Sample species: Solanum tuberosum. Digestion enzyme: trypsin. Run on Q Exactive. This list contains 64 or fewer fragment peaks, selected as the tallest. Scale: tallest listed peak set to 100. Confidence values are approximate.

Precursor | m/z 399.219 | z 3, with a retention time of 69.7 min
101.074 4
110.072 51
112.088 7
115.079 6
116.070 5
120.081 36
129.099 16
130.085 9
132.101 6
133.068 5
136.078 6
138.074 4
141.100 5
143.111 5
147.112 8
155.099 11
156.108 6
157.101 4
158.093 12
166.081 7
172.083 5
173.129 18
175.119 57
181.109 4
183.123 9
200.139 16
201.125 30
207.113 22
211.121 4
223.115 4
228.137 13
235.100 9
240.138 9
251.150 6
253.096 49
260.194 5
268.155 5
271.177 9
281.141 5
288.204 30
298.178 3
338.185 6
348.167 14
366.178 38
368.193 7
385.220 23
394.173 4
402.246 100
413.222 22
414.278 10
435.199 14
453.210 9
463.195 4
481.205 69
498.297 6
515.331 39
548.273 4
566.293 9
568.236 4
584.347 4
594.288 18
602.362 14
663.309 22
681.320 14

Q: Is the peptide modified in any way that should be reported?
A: No, nothing to report.

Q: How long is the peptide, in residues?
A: 10 residues in total.

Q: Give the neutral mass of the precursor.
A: The value is 1194.635 Da, the product of (m/z − 1.00728) and 3.

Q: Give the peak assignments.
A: 175.119 -> y1 | 288.204 -> y2 | 402.246 -> y3 | 515.331 -> y4 | 602.362 -> y5 | 366.178 -> b3 | 481.205 -> b4 | 594.288 -> b5 | 681.320 -> b6 | 158.093 -> y1-NH3 | 271.177 -> y2-NH3 | 385.220 -> y3-NH3 | 584.347 -> y5-H2O | 348.167 -> b3-H2O | 463.195 -> b4-H2O | 663.309 -> b6-H2O | 201.125 -> a2 | 338.185 -> a3 | 453.210 -> a4 | 566.293 -> a5 | 251.150 -> int(IH) | 110.072 -> immonium H | 112.088 -> immonium R-NH3

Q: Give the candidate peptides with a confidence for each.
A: DIHDISLNLR 0.99

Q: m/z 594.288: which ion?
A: Identity of m/z 594.288: b5 - the first 5 residues (DIHDI), charge 1+.

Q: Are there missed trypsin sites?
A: No missed cleavages.